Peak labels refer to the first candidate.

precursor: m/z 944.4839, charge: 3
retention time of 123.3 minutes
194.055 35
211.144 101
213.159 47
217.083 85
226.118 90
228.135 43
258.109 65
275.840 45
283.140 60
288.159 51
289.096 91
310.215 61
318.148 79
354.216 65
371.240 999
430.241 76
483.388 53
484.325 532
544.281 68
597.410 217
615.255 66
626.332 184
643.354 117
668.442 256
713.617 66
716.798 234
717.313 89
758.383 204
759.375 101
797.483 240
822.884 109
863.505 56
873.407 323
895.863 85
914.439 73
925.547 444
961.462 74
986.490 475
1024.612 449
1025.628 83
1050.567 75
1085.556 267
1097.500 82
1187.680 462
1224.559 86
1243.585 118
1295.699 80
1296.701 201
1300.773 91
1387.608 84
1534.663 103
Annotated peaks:
371.240: y3
484.325: y4
597.410: y5
668.442: y6
797.483: y7
925.547: y8
1024.612: y9
1187.680: y10
1300.773: y11
213.159: b2
310.215: b3
626.332: b6
914.439: b9
1243.585: b12
354.216: y3-NH3
211.144: internal-LP
226.118: internal-PQ
228.135: internal-VQ
258.109: internal-QE
283.140: internal-PQG
289.096: internal-C[Carbamidomethyl]Q
615.255: internal-PQGMSN
Sequences that fit:
1. VLPQGMSNSPTMC[Carbamidomethyl]QLYVQEALLPVR, probability 0.99
Modified residues: carbamidomethylation on C13
Formula: C123H203N33O37S3
Mass error: +4.2 ppm
Intensity explained: 58%
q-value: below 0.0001
Residues whose order the peaks leave open: V1-L2, Q4-M6, S7-S9, P10-M12, C13-Q14, P23-R25

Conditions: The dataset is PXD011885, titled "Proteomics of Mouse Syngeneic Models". Organism of origin: Mus musculus. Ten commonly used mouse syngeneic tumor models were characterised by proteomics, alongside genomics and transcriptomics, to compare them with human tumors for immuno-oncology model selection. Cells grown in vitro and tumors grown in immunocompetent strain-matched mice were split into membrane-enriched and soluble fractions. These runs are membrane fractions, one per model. Sample conditions: strain: MC38; tumor type: colorectal cancer; extract: membrane-enriched fraction. Digestion protease: trypsin. Mass spectrometer Q Exactive, fragmentation HCD.